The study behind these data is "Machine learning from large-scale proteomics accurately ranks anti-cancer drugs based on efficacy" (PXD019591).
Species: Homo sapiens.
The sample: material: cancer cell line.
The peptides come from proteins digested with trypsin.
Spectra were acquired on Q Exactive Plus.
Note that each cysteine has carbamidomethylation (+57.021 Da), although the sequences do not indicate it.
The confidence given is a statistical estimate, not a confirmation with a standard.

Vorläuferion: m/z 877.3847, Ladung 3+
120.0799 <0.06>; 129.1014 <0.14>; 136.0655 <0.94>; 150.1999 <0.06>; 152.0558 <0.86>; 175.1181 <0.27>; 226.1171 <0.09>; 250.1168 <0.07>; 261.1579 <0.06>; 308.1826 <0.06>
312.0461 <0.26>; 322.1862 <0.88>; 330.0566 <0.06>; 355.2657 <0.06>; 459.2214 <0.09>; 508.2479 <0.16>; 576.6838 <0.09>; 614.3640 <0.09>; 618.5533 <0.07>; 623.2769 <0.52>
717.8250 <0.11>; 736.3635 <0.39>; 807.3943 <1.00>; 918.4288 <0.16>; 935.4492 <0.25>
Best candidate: KPALGFYDTS(ph)EENYQALDADFR (tentative, 45%); KPALGFYDT(ph)SEENYQALDADFR (doubtful, 30%); KPALGFY(ph)DTSEENYQALDADFR (doubtful, 10%); KPALGFYDTSEENY(ph)QALDADFR (doubtful, 5%)
The peaks do not settle the modification site.
Taxon: Homo sapiens | Neutral mass: 2629.132 Da
Identified fragments (top candidate):
mz,ion
175.1181,y1
322.1862,y2
508.2479,y4
623.2769,y5
736.3635,y6
807.3943,y7
935.4492,y8
614.3640,b6
918.4288,y8-NH3
459.2214,y8-H2O^2
717.8250,b13-H3PO4^2
120.0799,Imm-F